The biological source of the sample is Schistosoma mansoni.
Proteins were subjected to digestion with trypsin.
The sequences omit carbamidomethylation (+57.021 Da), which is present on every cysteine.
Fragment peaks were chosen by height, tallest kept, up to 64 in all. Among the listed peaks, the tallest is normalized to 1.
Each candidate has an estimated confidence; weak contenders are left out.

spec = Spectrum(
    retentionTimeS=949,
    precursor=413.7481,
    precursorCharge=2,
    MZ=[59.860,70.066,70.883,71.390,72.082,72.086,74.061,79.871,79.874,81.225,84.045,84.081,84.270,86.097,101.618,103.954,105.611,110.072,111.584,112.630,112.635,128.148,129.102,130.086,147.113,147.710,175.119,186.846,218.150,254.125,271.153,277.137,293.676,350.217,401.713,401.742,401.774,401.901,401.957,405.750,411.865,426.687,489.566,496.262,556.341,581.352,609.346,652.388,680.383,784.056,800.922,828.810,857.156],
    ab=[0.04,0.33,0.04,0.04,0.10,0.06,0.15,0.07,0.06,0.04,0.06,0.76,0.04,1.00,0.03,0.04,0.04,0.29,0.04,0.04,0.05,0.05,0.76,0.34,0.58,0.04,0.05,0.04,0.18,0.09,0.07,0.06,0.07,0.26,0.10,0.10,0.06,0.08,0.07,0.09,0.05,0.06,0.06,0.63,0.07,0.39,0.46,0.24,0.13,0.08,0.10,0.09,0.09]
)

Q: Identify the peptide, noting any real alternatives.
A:
1) NRPQLAK (0.95)

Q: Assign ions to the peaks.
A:
- imm. P, 70.066
- imm. Q-NH3, 84.045
- imm. K-NH3, 84.081
- imm. L/I, 86.097
- y1-H2O+, 129.102
- y1-NH3+, 130.086
- y1+, 147.113
- y2+, 218.150
- b2-NH3+, 254.125
- b2+, 271.153
- b4+, 496.262
- y5+, 556.341
- a5+, 581.352
- b5+, 609.346
- a6+, 652.388
- b6+, 680.383

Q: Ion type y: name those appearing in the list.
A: y1, y2 and y5.

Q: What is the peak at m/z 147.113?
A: The signal at m/z 147.113 is annotated y1+: the last residue (K), charge 1+.